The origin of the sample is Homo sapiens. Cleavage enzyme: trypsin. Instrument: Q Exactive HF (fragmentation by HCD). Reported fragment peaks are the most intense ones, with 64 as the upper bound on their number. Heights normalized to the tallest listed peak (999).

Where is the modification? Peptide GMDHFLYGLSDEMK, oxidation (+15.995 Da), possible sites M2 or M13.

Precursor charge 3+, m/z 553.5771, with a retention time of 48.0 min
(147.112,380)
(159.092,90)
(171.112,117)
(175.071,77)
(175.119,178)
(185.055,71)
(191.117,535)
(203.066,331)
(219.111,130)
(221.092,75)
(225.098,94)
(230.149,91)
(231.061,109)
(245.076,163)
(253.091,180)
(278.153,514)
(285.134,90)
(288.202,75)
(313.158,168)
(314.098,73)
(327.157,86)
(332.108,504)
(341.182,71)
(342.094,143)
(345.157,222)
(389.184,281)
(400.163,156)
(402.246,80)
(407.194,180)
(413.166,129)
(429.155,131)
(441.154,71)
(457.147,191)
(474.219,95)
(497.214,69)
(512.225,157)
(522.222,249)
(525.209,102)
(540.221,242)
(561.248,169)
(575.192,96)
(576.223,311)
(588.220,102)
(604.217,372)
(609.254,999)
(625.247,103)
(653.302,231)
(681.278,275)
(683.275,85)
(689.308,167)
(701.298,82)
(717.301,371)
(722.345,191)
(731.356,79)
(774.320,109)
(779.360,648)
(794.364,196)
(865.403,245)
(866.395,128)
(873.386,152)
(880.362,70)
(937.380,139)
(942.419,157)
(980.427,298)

The ions y2 at 278.153, y5 at 609.254 and y7 at 779.360 fit M2 and not M13. The position is M2, as in GM(ox)DHFLYGLSDEMK.

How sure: 99%
Peak annotations:
  609.254 y5
  779.360 y7
  278.153 y2
  332.108 int SDE
  147.112 y1
  604.217 b5
  717.301 b6
  576.223 a5
  389.184 y3-H2O
  522.222 y4
  540.221 b5-CH4SO
  653.302 b6-CH4SO
  457.147 b4
  407.194 y3
  689.308 a6
  942.419 y8
  400.163 int DHF
  873.386 b8-CH4SO
  937.380 b8
  429.155 a4
  314.098 int SDE-H2O
  880.362 b7